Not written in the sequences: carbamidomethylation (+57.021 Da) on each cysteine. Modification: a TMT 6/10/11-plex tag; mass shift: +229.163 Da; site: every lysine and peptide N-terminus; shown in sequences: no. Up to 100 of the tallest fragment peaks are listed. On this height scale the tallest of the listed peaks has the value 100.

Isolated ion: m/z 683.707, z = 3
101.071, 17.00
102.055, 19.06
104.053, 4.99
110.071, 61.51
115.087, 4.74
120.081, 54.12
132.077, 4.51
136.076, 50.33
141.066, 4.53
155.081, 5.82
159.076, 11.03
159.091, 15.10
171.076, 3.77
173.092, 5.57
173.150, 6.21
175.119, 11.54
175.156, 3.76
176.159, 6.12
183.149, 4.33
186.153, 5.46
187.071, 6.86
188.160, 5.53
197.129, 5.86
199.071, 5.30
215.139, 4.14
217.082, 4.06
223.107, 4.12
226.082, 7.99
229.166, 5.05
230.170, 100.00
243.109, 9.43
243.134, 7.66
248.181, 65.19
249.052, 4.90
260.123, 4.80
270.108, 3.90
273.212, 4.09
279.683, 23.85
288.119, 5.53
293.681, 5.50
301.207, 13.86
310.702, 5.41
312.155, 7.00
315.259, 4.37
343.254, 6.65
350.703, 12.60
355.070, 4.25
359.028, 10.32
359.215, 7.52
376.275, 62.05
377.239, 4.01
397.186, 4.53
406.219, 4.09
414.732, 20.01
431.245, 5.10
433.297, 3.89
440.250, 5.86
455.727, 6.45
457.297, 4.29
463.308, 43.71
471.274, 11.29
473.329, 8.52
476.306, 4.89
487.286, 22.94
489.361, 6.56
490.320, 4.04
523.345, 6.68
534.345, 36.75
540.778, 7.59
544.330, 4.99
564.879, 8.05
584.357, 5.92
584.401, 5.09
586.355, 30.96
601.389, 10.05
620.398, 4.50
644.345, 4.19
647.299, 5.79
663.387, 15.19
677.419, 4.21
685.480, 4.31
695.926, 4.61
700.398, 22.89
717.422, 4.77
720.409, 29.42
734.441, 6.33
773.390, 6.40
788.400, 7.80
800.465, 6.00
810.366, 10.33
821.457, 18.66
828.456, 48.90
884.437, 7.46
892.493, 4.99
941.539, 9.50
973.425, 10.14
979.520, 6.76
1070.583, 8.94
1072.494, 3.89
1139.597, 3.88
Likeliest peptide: AWVNQLESATGEASK (99%)
Calculated monoisotopic mass: 2048.0944 Da
Measured neutral mass: 2048.099 Da
Stretches of unproven order: none
Annotated peaks:
mz,ion
230.17,cleaved tag
376.28,y(1)
828.46,b(5)
463.31,y(2)
534.35,y(3)
586.36,b(3)
720.41,y(5)
487.29,b(2)
700.40,b(4)
102.06,Imm-E
821.46,y(6)
101.07,Imm-Q
663.39,y(4)
159.09,Imm-W
301.21,b(1)
941.54,b(6)
1070.58,b(7)
979.52,y(8)
800.47,a(5)
288.12,internal ESA
892.49,y(7)
260.12,internal SAT
273.21,a(1)
270.11,internal ESA-H2O
1139.60,b(8)-H2O

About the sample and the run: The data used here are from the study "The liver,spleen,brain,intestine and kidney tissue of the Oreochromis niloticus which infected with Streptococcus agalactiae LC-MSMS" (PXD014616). The sample analysed here came from Oreochromis niloticus niloticus. Sample details: fraction: 10. The enzyme used for digestion was trypsin. The spectra come from Q Exactive, and fragmentation was by HCD.